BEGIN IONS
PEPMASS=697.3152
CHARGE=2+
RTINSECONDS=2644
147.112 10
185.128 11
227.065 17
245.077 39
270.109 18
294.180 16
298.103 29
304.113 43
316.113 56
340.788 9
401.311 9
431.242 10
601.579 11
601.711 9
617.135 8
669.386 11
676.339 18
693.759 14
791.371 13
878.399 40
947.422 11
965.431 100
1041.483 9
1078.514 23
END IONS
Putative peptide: EDALSSDTSGHFK (99%)
Modifications: none; Calculated monoisotopic mass: 1392.6157 Da; Precursor error: +0.1 ppm; Intensity explained: 82%; Protein match: Annexin A6 (ANXA6, P79134); Residues: 486-498; Species: Bos taurus; Specificity: one end was not made by the enzyme; Order taken from the database: E1-D2, T8-G10
Identified fragments:
- y1, 147.112
- y2, 294.180
- y3, 431.242
- y6, 676.339
- y7, 791.371
- y8, 878.399
- y9, 965.431
- y10, 1078.514
- b2, 245.077
- b3, 316.113
- y9-H2O, 947.422
- b2-H2O, 227.065
- b3-H2O, 298.103
- int AL, 185.128
- int SDT, 304.113

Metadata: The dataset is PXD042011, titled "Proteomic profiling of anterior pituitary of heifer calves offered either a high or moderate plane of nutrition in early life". The sample was prepared from Bos taurus. Frozen pituitary tissue was bead-homogenised and the protein extracted, then digested with the PreOmics iST kit. Label-free LC-MS/MS used an M-Class UPLC coupled to a Q Exactive HF-X in random order. Proteins were quantified with MaxQuant. Conditions of this sample: material: anterior pituitary; time: 21 weeks of age. The enzyme used for digestion was trypsin. Fragmentation type: HCD.